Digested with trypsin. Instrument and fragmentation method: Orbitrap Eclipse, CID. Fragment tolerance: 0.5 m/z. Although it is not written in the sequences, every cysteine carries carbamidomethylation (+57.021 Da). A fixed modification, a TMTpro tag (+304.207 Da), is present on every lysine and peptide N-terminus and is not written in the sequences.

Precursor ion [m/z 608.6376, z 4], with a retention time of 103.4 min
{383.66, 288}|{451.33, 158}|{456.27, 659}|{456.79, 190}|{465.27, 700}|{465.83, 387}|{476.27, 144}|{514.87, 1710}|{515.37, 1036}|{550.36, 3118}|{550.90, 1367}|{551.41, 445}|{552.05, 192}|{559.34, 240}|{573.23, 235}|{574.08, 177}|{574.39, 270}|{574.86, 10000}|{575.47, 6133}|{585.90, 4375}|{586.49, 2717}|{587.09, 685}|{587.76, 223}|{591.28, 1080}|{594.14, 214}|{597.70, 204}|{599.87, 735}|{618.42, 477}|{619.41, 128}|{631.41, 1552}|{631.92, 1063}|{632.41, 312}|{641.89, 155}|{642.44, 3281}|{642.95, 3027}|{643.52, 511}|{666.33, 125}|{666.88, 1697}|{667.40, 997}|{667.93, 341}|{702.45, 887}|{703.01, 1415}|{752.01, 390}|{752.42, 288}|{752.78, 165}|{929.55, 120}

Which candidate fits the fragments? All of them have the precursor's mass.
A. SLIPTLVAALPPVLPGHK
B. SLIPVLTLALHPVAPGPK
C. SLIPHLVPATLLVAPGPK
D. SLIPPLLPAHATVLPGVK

A, namely SLIPTLVAALPPVLPGHK. How many b and y ions match? 11 for A, 6 for B, 7 for C and 6 for D.

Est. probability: 99%
Assigned peaks: 514.87 = b7++, 550.36 = b8++, 574.86 = y8++, 585.90 = b9++, 618.42 = b3, 619.41 = b3 13C, 631.41 = y9++, 642.44 = b10++, 666.88 = y10++, 702.45 = y11++, 752.01 = y12++